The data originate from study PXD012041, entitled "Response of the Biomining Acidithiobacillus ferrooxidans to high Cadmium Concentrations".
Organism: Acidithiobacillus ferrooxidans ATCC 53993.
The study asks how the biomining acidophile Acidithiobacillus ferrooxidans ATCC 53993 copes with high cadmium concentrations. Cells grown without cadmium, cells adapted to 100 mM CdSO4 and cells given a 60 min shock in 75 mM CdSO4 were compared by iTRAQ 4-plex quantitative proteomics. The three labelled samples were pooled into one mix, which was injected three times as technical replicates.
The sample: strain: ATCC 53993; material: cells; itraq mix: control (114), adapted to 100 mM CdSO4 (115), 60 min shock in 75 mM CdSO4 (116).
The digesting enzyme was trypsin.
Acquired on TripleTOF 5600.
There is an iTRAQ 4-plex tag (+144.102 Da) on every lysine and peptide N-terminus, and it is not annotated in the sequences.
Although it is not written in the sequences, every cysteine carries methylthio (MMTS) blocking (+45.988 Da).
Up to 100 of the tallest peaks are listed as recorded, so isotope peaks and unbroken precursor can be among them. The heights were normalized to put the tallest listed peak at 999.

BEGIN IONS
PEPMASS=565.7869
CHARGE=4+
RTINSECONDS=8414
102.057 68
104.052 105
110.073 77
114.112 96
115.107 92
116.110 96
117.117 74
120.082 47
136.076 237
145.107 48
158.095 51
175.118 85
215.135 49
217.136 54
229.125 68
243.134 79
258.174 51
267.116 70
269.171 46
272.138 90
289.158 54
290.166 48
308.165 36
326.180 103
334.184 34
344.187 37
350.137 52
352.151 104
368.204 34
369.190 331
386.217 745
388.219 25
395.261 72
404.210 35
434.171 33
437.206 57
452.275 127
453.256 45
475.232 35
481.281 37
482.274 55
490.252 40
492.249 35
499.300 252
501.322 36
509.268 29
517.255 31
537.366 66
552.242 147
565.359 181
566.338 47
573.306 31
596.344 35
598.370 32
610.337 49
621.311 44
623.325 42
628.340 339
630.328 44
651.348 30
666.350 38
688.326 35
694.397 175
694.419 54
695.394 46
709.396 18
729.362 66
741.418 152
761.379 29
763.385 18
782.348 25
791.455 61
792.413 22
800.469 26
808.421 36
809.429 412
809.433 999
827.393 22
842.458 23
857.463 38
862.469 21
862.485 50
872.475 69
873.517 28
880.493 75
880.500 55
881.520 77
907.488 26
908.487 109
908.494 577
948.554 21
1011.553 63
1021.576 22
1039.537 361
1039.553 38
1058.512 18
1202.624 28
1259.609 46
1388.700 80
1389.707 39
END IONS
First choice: IHGLEDVMYGEMLELPGGR
Estimated probability: 0.99
Modifications: only the fixed ones; Elemental formula: C96[13C]3H158N25[15N]O30S2; Monoisotopic mass: 2259.1150 Da; Intensity explained: 55%; Backbone bonds with an ion: 14 of 18; Protein's organism: Acidithiobacillus ferrooxidans; Order taken from the database: I1-G3, L4-E5
Explained peaks:
104.052,imm M
110.073,imm H
114.112,reporter ion
115.107,reporter ion
116.110,reporter ion
117.117,reporter ion
136.076,imm Y
158.095,y1-NH3+
175.118,y1+
243.134,LE internal
272.138,y3-NH3+
289.158,y3+
350.137,YGE internal
368.204,y4-H2O+
369.190,y4-NH3+
386.217,y4+
452.275,b3+
482.274,y5-NH3+
492.249,y9-H2O++
499.300,y5+
610.337,y6-H2O+
621.311,b10-H2O++
628.340,y6+
694.397,b5+
695.394,b5+ isotope
741.418,y7+
809.429,b6+
872.475,y8+
880.500,a7+
908.494,b7+
1039.537,b8+
1058.512,y10+
1202.624,b9+
1259.609,b10+